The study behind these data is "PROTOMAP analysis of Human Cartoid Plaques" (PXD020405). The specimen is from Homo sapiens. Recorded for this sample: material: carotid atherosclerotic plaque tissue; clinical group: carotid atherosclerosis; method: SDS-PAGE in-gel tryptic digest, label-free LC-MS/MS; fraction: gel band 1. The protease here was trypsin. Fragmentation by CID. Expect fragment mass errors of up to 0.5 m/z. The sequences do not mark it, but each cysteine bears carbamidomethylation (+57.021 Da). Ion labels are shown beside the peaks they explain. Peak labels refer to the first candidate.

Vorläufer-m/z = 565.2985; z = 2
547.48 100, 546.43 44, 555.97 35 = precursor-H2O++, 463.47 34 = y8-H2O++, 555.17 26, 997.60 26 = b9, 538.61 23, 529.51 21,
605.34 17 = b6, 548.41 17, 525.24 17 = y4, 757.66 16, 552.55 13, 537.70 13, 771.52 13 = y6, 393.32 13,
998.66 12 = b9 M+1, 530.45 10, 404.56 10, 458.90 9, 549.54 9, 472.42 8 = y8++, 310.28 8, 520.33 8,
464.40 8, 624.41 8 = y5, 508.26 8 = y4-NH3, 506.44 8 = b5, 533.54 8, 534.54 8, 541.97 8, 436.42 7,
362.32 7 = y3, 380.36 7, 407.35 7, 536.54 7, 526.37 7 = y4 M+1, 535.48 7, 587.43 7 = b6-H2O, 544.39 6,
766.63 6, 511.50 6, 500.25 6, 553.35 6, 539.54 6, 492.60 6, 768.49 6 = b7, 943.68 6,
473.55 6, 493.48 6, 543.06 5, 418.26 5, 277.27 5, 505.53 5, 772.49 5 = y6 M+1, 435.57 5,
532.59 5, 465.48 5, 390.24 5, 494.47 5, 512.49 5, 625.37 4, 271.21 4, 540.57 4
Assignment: VSTAFVYTKN (99%)
Formula: C52H80N12O16
Precursor mass error: +0.8 ppm
Cleavages seen: 6 of 9
Source protein: Apolipoprotein B-100 (APOB, P04114)
Protein's organism: Homo sapiens
Precursor neutral mass: 1128.582 Da
Cleavage: one end was not made by the enzyme
Order taken from the database: V1-S2, T3-A4, T8-K9